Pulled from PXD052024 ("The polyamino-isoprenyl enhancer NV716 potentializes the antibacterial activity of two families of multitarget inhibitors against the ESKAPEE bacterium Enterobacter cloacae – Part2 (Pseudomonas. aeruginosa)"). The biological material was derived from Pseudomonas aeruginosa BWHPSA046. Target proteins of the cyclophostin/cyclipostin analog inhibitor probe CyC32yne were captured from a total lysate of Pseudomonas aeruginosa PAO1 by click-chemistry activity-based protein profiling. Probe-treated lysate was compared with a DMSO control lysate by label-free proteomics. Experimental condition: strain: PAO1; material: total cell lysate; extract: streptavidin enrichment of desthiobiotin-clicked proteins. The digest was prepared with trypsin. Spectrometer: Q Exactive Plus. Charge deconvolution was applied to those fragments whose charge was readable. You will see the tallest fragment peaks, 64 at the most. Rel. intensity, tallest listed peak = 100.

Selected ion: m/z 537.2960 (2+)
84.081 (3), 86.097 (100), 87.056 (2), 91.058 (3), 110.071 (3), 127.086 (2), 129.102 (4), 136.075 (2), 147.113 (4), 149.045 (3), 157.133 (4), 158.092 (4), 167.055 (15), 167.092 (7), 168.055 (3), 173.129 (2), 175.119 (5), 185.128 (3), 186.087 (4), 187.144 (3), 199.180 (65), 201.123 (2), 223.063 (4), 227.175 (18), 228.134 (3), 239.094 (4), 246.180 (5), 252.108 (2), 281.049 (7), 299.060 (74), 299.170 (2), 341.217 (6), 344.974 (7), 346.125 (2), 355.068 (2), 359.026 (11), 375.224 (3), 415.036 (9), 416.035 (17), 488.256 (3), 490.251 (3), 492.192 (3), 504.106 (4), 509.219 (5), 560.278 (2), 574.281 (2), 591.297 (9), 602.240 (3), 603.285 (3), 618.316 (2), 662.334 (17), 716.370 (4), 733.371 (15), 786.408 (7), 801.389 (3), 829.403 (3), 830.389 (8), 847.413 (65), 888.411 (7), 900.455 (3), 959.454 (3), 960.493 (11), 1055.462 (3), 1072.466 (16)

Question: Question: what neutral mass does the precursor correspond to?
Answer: Using (m/z − 1.00728) × 2, the mass is 1072.577 Da.

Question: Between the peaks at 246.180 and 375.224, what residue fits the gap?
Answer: That is a gap of 129.044, so it matches glutamate (E) (residue mass 129.043).

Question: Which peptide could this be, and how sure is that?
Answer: {"IINAATDEVK": "99%"}

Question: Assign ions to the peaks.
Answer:
147.113  y1
246.180  y2
375.224  y3
490.251  y4
591.297  y5
662.334  y6
733.371  y7
847.413  y8
960.493  y9
227.175  b2
341.217  b3
129.102  y1-H2O
829.403  y8-H2O
830.389  y8-NH3
199.180  a2
158.092  NA-CO internal
186.087  NA internal
228.134  IN internal
299.170  INA internal
346.125  TDE internal
84.081  imm K-NH3
86.097  imm L/I
87.056  imm N

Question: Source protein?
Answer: DNA-directed RNA polymerase subunit beta' (rpoC, Q9HWC9), residues 653 to 662.

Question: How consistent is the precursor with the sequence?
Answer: Taking 537.2955 as the calculated m/z, the error equals +0.9 ppm.